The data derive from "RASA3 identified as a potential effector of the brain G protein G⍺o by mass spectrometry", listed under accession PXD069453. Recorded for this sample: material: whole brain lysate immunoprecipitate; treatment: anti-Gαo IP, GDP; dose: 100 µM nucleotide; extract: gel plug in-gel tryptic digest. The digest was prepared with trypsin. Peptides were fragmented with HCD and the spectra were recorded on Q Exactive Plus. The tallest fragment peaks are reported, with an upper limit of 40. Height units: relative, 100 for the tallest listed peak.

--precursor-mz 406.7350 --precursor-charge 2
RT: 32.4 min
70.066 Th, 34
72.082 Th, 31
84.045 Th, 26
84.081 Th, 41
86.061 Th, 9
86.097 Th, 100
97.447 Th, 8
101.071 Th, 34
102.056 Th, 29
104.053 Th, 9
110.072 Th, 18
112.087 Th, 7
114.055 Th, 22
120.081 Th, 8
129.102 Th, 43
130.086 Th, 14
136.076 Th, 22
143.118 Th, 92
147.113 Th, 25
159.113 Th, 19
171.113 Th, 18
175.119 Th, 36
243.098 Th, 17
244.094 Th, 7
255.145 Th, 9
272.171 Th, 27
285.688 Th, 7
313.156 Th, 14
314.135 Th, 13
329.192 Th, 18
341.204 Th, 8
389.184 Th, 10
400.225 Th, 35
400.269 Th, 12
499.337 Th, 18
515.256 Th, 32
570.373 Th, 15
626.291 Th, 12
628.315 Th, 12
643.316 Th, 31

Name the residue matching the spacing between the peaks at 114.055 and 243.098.
Gap 129.043: glutamate (E), residue mass 129.043.

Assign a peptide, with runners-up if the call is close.
1) [+42.0106]-AEAVKPR	99%

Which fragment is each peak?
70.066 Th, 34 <imm(P)>
72.082 Th, 31 <imm(V)>
84.045 Th, 26 <imm(E-18)>
84.081 Th, 41 <imm(K-17)>
86.061 Th, 9 <a1>
86.097 Th, 100 <unassigned>
97.447 Th, 8 <unassigned>
101.071 Th, 34 <unassigned>
102.056 Th, 29 <imm(E)>
104.053 Th, 9 <unassigned>
110.072 Th, 18 <unassigned>
112.087 Th, 7 <imm(R-17)>
114.055 Th, 22 <b1>
120.081 Th, 8 <unassigned>
129.102 Th, 43 <unassigned>
130.086 Th, 14 <unassigned>
136.076 Th, 22 <unassigned>
143.118 Th, 92 <unassigned>
147.113 Th, 25 <unassigned>
159.113 Th, 19 <unassigned>
171.113 Th, 18 <unassigned>
175.119 Th, 36 <y1>
243.098 Th, 17 <b2>
244.094 Th, 7 <unassigned>
255.145 Th, 9 <y2-17>
272.171 Th, 27 <y2>
285.688 Th, 7 <y5(2+)>
313.156 Th, 14 <unassigned>
314.135 Th, 13 <b3>
329.192 Th, 18 <unassigned>
341.204 Th, 8 <y6-18(2+)>
389.184 Th, 10 <unassigned>
400.225 Th, 35 <unassigned>
400.269 Th, 12 <y3>
499.337 Th, 18 <y4>
515.256 Th, 32 <unassigned>
570.373 Th, 15 <y5>
626.291 Th, 12 <unassigned>
628.315 Th, 12 <unassigned>
643.316 Th, 31 <unassigned>

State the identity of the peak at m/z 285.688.
Peak m/z 285.688 -> y5(2+): the last 5 residues (AVKPR), charge 2+.

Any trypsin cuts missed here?
Zero missed sites.